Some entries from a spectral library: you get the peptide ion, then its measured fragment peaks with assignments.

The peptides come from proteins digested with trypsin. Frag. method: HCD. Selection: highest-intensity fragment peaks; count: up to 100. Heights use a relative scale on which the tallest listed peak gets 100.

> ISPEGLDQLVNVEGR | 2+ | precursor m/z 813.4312
[143.118, 4%] internal GL-CO
[157.097, 3%] internal SP-CO
[158.092, 2%] y1-NH3
[171.113, 4%] internal GL
[173.128, 12%] a2
[175.119, 17%] y1
[185.093, 6%] internal SP
[187.071, 4%] internal EG
[199.108, 30%] internal PE-CO
[201.123, 14%] b2
[202.081, 3%]
[214.119, 2%] internal VN
[215.139, 3%]
[216.098, 3%] internal DQ-CO
[227.102, 40%] internal PE
[229.119, 3%] internal LD
[232.141, 27%] y2
[233.165, 6%]
[244.093, 4%] internal DQ
[284.123, 30%] internal PEG
[296.126, 2%] internal SPE-H2O
[301.151, 3%]
[314.135, 4%] internal SPE
[353.146, 3%]
[361.184, 26%] y3
[369.212, 18%]
[371.157, 3%] internal SPEG
[372.225, 2%]
[387.273, 2%]
[397.209, 17%] internal PEGL
[456.245, 7%] a5
[460.252, 11%] y4
[466.231, 9%] b5-H2O
[484.242, 7%] b5
[494.226, 4%]
[502.781, 4%]
[512.235, 36%] internal PEGLD
[526.777, 3%]
[527.282, 3%]
[557.277, 3%]
[574.294, 54%] y5
[580.307, 3%]
[584.311, 2%]
[595.270, 3%]
[597.324, 3%] b6
[622.283, 4%]
[623.278, 4%]
[632.344, 4%]
[640.297, 8%] internal PEGLDQ
[656.340, 3%] y6-NH3
[673.362, 60%] y6
[686.384, 11%]
[695.358, 3%]
[695.859, 7%]
[704.366, 10%] y13-H2O²⁺
[704.865, 17%] y13-NH3²⁺
[705.357, 11%]
[713.369, 93%] y13²⁺
[713.490, 3%]
[713.871, 100%] y13²⁺+i
[725.379, 3%]
[727.315, 3%]
[749.380, 2%]
[753.374, 13%]
[756.888, 8%] y14²⁺
[757.394, 9%] y14²⁺+i
[779.368, 3%]
[786.447, 43%] y7
[788.431, 2%]
[802.412, 3%]
[818.417, 3%]
[852.441, 3%]
[859.457, 3%]
[878.890, 4%]
[897.484, 15%] y8-NH3
[900.513, 4%]
[914.507, 50%] y8
[916.495, 4%]
[931.501, 2%]
[939.486, 3%]
[945.460, 4%]
[953.472, 8%]
[978.940, 3%]
[1012.516, 4%] y9-NH3
[1029.533, 82%] y9
[1041.489, 2%]
[1052.552, 8%] b10
[1140.563, 3%]
[1141.569, 4%]
[1142.612, 19%] y10
[1144.646, 3%]
[1178.568, 3%]
[1182.597, 7%]
[1190.745, 3%]
[1199.638, 88%] y11
[1262.693, 9%]
[1310.666, 6%] y12-H2O
[1328.677, 21%] y12
[1425.737, 27%] y13
[1427.705, 7%]
Chance of being right: 0.99

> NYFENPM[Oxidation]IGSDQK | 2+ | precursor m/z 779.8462
[142.038, 5%]
[146.060, 7%]
[147.113, 6%] y1
[157.720, 6%]
[187.143, 7%]
[187.257, 6%]
[189.088, 7%]
[217.082, 8%]
[227.339, 6%]
[233.091, 8%]
[249.124, 7%] internal FE-CO
[250.119, 100%] a2
[275.170, 13%] y2
[277.117, 18%] internal FE
[278.114, 41%] b2
[322.489, 7%]
[330.116, 7%]
[360.047, 7%]
[391.158, 10%]
[425.182, 46%] b3
[433.699, 10%]
[484.780, 8%]
[534.253, 44%] y5
[535.250, 10%]
[617.261, 11%] internal PM[Oxidation]IGSD
[635.797, 11%]
[647.339, 35%] y6
[703.387, 9%]
[734.146, 10%]
[827.427, 43%] y8-CH4SO
[891.422, 73%] y8
[893.422, 13%]
[1005.470, 15%] y9
[1071.510, 11%]
[1135.537, 10%]
[1144.474, 11%]
[1171.632, 16%]
[1217.579, 15%] y11-CH4SO
[1234.746, 11%]
[1281.574, 14%] y11
[1282.579, 15%] y11+i
[1316.669, 10%]
Chance of being right: 0.99